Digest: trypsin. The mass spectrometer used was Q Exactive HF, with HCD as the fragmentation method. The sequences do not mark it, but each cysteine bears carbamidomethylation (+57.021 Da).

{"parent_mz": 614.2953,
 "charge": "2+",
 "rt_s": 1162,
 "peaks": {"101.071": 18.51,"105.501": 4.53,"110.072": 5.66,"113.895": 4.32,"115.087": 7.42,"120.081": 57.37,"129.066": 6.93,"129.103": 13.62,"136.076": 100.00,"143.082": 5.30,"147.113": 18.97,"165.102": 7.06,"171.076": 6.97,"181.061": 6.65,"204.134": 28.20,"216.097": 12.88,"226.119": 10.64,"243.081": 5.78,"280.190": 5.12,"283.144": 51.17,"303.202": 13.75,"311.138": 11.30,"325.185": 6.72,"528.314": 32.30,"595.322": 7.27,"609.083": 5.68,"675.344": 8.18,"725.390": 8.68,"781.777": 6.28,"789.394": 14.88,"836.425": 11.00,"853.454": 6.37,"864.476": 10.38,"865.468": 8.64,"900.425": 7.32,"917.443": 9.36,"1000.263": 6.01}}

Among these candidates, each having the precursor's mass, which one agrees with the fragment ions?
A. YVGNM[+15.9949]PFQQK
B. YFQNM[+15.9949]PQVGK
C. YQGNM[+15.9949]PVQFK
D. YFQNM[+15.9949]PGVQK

B - YFQNM[+15.9949]PQVGK. Matched fragment ions of the b and y series: 1 for A, 8 for B, 1 for C and 6 for D.

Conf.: 99%
Labelled peaks: 101.071 immonium Q, 120.081 immonium F, 129.103 y1-H2O, 136.076 immonium Y, 147.113 y1, 204.134 y2, 226.119 int PQ, 283.144 a2, 303.202 y3, 311.138 b2, 325.185 int PQV, 528.314 y5, 675.344 y6, 725.390 y7-CH4SO, 789.394 y7, 853.454 y8-CH4SO, 900.425 y8-NH3, 917.443 y8